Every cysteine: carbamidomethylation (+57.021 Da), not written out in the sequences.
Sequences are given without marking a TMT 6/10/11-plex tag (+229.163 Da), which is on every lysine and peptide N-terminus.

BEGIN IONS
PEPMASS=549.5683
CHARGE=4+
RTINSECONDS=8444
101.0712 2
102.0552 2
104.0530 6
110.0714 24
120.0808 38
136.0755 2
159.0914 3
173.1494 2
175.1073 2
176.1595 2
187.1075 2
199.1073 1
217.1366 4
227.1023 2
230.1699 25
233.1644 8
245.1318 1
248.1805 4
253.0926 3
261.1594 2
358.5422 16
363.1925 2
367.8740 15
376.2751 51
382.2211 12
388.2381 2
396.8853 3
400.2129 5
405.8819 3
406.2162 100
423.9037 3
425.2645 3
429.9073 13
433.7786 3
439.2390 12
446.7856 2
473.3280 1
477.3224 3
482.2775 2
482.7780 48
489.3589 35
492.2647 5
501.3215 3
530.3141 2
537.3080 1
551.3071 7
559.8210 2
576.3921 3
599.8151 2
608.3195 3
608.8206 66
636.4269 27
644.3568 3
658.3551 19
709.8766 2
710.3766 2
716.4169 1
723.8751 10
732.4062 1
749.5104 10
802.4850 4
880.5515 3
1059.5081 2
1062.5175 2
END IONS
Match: FDKDHDVMLFLK [confident, 99%]
Mods: only the fixed ones; Formula: C94[13C]12H166N19[15N]3O25S; Calculated mass: 2194.2429 Da; Precursor mass error: +0.6 ppm; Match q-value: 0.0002; Protein: Ubiquitin carboxyl-terminal hydrolase 7 (Usp7, Q6A4J8); Order not fixed by the main ion series: F1-D2
Ions assigned:
m/z 376.2751: y1 +K
m/z 489.3589: y2 +L
m/z 636.4269: y3 +F
m/z 749.5104: y4 +L
m/z 880.5515: y5 +M
m/z 492.2647: b2 +FD
m/z 425.2645: b3^2+ +K
m/z 482.7780: b4^2+ +D
m/z 551.3071: b5^2+ +H
m/z 367.8740: b5^3+
m/z 608.8206: b6^2+ +D
m/z 406.2162: b6^3+
m/z 658.3551: b7^2+ +V
m/z 439.2390: b7^3+
m/z 723.8751: b8^2+ +M
m/z 599.8151: b6-H2O^2+
m/z 217.1366: ML-CO internal
m/z 233.1644: LF-CO internal
m/z 245.1318: ML internal
m/z 253.0926: DH internal
m/z 261.1594: LF internal
m/z 104.0530: Imm-M
m/z 110.0714: Imm-H
m/z 120.0808: Imm-F
m/z 230.1699: cleaved tag

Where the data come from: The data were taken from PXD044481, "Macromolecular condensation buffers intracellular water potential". Organism(s): Mus musculus. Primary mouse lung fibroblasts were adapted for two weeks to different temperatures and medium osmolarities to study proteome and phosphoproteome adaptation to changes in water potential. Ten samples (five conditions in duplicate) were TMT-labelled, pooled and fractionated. Experimental condition: material: primary lung fibroblasts; tmt channels: control, hypoosmotic, hyperosmotic, low temperature, high temperature (duplicates) mixed in one run. Proteolysis was carried out with trypsin. Instrument used: Q Exactive. Fragmentation used: HCD.